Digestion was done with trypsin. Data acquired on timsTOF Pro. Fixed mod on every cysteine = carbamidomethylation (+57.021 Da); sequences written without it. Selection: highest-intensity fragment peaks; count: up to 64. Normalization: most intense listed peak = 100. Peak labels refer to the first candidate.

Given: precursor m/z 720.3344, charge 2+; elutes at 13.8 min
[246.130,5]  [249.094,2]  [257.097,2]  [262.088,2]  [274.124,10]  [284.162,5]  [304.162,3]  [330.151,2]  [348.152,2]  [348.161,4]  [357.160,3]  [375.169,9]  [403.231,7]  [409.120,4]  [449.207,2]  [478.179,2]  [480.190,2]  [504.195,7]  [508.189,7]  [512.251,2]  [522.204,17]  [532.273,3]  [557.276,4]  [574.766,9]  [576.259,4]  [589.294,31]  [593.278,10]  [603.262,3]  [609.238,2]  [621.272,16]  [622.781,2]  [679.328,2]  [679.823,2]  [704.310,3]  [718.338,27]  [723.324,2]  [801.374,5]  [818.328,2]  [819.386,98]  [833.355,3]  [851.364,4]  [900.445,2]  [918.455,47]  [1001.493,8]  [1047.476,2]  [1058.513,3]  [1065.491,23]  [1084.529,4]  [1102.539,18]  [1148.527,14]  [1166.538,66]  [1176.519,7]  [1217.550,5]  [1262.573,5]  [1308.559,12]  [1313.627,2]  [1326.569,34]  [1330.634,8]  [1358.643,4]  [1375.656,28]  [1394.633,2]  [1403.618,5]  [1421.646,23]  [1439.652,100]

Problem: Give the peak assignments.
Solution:
- y2, 304.162
- y3, 403.231
- y4, 532.273
- y5, 589.294
- y6, 718.338
- y7, 819.386
- y8, 918.455
- y9, 1065.491
- y10, 1166.538
- y11, 1326.569
- b2, 274.124
- b3, 375.169
- b4, 522.204
- b5, 621.272
- b7, 851.364
- y7-H2O, 801.374
- y8-H2O, 900.445
- y9-CH4SO, 1001.493
- y9-H2O, 1047.476
- y10-CH4SO, 1102.539
- y10-H2O, 1148.527
- y10-H2O(2+), 574.766
- y11-CH4SO, 1262.573
- y11-H2O, 1308.559
- b3-H2O, 357.160
- b4-H2O, 504.195
- b5-CH4SO, 557.276
- b5-H2O, 603.262
- b6-H2O, 704.310
- b7-H2O, 833.355
- a2, 246.130
- a5, 593.278
- precursor, 1439.652
- CT internal, 262.088
- TM(ox)V-H2O internal, 330.151
- TM(ox)V internal, 348.161
- CTM(ox) internal, 409.120
- TM(ox)VT internal, 449.207
- CTM(ox)V internal, 508.189

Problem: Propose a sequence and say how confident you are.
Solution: LCTM(ox)VTEGEVER, 99%

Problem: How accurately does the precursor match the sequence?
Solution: Error +7.7 ppm vs. calculated m/z 720.3289.

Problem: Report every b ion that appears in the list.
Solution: b2, b3, b4, b5 and b7.